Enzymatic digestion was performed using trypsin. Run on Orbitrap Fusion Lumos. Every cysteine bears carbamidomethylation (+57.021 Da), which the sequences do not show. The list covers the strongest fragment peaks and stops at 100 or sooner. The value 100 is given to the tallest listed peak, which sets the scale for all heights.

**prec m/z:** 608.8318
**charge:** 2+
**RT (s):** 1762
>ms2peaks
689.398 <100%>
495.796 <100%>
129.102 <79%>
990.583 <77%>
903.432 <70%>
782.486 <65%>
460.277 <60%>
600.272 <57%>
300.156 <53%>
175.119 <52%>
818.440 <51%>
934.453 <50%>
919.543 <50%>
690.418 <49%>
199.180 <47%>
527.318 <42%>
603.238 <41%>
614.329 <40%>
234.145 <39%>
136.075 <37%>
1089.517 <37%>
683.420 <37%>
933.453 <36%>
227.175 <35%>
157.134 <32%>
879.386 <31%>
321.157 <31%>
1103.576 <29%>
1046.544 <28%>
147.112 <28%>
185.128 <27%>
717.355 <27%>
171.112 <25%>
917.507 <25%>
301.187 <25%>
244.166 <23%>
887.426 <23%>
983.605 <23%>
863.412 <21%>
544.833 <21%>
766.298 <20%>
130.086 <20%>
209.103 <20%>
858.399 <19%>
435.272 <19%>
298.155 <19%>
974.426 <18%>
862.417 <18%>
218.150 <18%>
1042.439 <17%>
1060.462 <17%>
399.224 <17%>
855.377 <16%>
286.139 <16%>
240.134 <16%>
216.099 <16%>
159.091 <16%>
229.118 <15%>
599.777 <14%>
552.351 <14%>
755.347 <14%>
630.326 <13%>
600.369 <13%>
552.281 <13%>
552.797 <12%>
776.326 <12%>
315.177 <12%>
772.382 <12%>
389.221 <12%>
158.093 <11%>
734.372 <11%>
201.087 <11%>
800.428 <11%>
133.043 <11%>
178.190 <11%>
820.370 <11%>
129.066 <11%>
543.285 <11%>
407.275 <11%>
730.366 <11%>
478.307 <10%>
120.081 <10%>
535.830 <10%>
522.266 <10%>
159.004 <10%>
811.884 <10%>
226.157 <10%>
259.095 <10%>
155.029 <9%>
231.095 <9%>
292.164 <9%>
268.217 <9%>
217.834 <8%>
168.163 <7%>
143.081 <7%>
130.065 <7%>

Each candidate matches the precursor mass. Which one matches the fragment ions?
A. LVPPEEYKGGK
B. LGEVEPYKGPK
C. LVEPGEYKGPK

Option B. The b and y ions that match come to 3 for A, 11 for B and 5 for C.

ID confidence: secure, 99%
Marked peaks:
129.102 → y(1)-H2O
130.086 → y(1)-NH3
136.075 → immonium Y
147.112 → y(1)
171.112 → b(2)
226.157 → y(2)-H2O
244.166 → y(2)
286.139 → internal-GEV
300.156 → b(3)
301.187 → y(3)
389.221 → internal-PYK
399.224 → b(4)
543.285 → y(10)-H2O++
689.398 → y(6)
800.428 → y(7)-H2O
818.440 → y(7)
917.507 → y(8)
1046.544 → y(9)
1103.576 → y(10)
Likely interfering peptide: LLAHVRPPVSK (2+), giving b(2) 227.175, y(2) 234.145, b(4) 435.272, y(5) 527.318, y(6) 683.420, y(7) 782.486, y(8) 919.543, y(9) 990.583